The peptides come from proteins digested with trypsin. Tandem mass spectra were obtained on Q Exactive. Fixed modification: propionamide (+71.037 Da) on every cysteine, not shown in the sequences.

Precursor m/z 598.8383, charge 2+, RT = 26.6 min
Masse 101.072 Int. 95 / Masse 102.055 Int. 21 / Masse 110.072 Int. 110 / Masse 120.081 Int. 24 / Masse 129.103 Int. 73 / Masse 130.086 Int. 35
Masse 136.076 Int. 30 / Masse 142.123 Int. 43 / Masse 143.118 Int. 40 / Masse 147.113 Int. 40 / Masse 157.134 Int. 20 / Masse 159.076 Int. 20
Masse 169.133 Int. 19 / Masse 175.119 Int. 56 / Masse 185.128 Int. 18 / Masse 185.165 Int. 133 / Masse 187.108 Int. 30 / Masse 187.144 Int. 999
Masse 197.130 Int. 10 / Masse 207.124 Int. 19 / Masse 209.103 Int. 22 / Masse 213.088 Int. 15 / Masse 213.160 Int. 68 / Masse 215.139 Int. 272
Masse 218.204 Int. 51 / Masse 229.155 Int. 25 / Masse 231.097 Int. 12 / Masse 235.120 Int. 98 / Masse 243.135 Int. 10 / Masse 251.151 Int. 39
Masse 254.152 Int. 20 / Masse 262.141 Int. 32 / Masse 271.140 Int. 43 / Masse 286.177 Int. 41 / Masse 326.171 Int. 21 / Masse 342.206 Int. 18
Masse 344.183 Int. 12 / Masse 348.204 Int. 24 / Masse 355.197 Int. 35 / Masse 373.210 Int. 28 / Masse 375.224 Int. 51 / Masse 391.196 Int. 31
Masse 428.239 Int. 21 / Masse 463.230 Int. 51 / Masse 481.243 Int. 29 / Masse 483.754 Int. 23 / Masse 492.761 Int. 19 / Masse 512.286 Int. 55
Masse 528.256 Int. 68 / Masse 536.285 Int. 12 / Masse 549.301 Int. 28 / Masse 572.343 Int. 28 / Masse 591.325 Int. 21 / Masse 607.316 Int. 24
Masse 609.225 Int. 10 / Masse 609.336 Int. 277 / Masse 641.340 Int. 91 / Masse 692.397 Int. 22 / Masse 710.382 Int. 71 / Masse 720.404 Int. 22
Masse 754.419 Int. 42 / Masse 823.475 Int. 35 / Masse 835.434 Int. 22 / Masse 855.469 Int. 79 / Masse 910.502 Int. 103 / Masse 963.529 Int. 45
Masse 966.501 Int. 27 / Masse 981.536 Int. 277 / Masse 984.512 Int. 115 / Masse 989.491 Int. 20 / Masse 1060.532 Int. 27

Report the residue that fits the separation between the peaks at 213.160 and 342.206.
The peaks are 129.046 apart, matching glutamate (E) with residue mass 129.043.

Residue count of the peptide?
It contains 10 residues.

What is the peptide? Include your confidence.
VLETILHSER
Conf.: confident, 99%
Competing matches: n/a

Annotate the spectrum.
185.165 = a2; 984.512 = y8; 110.072 = Imm-H; 641.340 = y5; 855.469 = y7; 528.256 = y4; 213.160 = b2; 175.119 = y1; 754.419 = y6; 391.196 = y3; 549.301 = y9++; 966.501 = y8-H2O; 483.754 = y8-H2O++; 102.055 = Imm-E; 326.171 = internal LET-H2O; 428.239 = y7++; 492.761 = y8++; 342.206 = b3; 344.183 = internal LET
Probable second peptide in the scan: TIASLTPHLDK/2 at m/z 598.34, with 147.113 = y1; 215.139 = b2; 262.141 = y2; 286.177 = b3; 373.210 = b4; 375.224 = y3; 512.286 = y4; 609.336 = y5; 710.382 = y6; 823.475 = y7; 910.502 = y8; 981.536 = y9